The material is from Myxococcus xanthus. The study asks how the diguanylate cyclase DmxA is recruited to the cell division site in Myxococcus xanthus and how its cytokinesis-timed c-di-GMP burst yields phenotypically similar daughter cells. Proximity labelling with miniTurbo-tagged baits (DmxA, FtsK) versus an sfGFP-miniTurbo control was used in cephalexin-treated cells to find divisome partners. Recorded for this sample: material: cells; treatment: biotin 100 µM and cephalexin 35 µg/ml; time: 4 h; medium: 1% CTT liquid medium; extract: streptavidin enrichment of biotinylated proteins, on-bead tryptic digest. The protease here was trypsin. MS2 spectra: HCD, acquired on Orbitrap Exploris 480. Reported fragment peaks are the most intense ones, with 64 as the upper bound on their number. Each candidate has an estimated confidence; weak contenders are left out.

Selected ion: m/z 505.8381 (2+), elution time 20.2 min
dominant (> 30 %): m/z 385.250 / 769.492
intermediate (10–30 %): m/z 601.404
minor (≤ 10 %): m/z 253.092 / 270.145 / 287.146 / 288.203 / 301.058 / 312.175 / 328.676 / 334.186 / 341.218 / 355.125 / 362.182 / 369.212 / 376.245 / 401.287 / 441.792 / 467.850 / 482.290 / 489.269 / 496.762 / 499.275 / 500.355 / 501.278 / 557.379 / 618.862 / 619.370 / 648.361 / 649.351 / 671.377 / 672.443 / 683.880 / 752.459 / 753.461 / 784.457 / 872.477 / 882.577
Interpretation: KLPATVLIR
Assignment confidence: near certain
PTMs: none
Molecular formula: C47H87N13O11
Monoisotopic mass: 1009.6648 Da
Precursor error: -3.1 ppm
Intensity explained: 80%
Bond coverage: 7 of 8
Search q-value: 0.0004
Source protein: DNA-directed RNA polymerase subunit beta (rpoB, Q1D7U3)
Position in protein: 209-217
Protein's organism: Myxococcus xanthus
Interpreted peaks: 270.145 PAT internal | 288.203 y(2) | 369.212 PATV internal | 376.245 y(7)-H2O²⁺ | 385.250 y(7)²⁺ | 401.287 y(3) | 441.792 y(8)²⁺ | 500.355 y(4) | 601.404 y(5) | 672.443 y(6) | 752.459 y(7)-NH3 | 769.492 y(7) | 882.577 y(8)